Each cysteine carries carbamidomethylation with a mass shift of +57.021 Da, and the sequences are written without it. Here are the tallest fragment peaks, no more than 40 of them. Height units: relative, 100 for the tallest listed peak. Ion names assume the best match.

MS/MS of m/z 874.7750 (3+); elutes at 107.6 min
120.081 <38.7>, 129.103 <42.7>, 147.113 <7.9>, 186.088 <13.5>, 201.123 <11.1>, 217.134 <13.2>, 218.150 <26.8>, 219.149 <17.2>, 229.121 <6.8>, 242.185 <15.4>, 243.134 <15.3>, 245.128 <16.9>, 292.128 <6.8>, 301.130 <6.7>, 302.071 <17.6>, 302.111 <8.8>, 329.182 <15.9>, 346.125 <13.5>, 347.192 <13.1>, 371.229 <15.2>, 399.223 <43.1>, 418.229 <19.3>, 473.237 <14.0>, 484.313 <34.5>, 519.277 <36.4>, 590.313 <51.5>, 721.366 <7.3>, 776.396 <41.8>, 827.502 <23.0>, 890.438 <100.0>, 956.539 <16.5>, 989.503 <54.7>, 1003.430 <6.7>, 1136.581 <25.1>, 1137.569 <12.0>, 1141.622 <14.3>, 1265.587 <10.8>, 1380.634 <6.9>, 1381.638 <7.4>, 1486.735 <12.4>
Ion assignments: y1 = 147.11; y2 = 218.15; y3 = 347.19; y4 = 418.23; y5 = 519.28; y6 = 590.31; y7 = 776.40; y8 = 890.44; y9 = 989.50; y10 = 1136.58; y12 = 1380.63; b2 = 242.19; b4 = 484.31; b7 = 827.50; b8 = 956.54; b10 = 1141.62; b13 = 1486.74; y1-H2O = 129.10; y2-NH3 = 201.12; y3-H2O = 329.18; internal-GQ = 186.09; internal-PF-CO = 217.13; internal-LE = 243.13; internal-PF = 245.13; internal-NW = 301.13; internal-TDE = 346.13; internal-KLE = 371.23; internal-EPFV = 473.24; imm(F) = 120.08; y12 M+1 = 1381.64
Possible sequences:
#1 IKLEPFVEGQTDEFVNWATAEAK - 99%
Mods: none
Calculated mass: 2621.3013 Da
Precursor mass error: +0.7 ppm
Explained intensity: 84%
Cleavages seen: 16 of 22
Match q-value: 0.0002
Source protein: (thale cress) hypothetical protein (At4g39150, A0A384LIF6)
Residues: 148-170
Taxon: Arabidopsis thaliana
Order not shown by the fragments: I1-K2, L3-E4, P5-V7, G9-Q10, D12-E13

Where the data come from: The origin of the sample is Arabidopsis thaliana. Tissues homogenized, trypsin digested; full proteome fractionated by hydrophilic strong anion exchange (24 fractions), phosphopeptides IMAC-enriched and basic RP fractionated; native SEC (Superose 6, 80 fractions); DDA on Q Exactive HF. Conditions of this sample: strain: Columbia-0; genotype: wild type. Peptides were produced with trypsin as the protease. The mass spectrometer used was Q Exactive HF, with HCD as the fragmentation method.